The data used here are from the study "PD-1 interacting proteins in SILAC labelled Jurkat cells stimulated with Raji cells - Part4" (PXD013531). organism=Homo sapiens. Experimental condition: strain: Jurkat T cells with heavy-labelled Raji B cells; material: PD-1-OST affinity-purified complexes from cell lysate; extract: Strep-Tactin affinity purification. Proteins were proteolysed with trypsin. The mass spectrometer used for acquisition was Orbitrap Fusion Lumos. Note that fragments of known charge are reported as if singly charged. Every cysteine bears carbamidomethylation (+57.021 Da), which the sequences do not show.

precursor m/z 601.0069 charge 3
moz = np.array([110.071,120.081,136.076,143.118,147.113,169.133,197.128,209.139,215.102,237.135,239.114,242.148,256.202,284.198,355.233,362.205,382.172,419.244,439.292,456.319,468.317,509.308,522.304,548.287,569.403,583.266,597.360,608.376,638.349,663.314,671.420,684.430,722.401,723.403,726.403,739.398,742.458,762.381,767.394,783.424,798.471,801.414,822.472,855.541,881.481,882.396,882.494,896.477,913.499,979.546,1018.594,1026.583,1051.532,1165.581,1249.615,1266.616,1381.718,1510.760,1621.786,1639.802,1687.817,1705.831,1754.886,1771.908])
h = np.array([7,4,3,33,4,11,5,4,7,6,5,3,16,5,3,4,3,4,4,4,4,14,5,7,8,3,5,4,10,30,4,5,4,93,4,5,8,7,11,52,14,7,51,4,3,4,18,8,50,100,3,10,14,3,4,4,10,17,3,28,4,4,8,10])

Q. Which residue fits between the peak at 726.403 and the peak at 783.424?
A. gap=57.021; residue=glycine (G); residue mass=57.021

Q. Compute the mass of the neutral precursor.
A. 1799.999 Da, where the mass equals 3 times (m/z − 1.00728).

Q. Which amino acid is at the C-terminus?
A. The residue is arginine (R).

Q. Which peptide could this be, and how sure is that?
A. R[+10.0083]TGAIVDVPVGEELLGR[+10.0083]
Confidence: 0.99

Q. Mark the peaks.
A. y2 = 242.148 | y3 = 355.233 | y4 = 468.317 | y5 = 597.360 | y6 = 726.403 | y7 = 783.424 | y8 = 882.494 | y9 = 979.546 | b5 = 509.308 | b6 = 608.376 | b7 = 723.403 | b7²⁺ = 362.205 | b8 = 822.472 | b10 = 1018.594 | y12-NH3²⁺ = 638.349 | internal VP-CO = 169.133 | internal VP = 197.128 | internal VD = 215.102 | internal AIV = 284.198

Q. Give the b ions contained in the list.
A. b5, b6, b7, b8 and b10.

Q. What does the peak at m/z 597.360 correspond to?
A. Ion: y5. m/z: 597.360. Corresponds to the last 5 residues (ELLGR), charge 1+.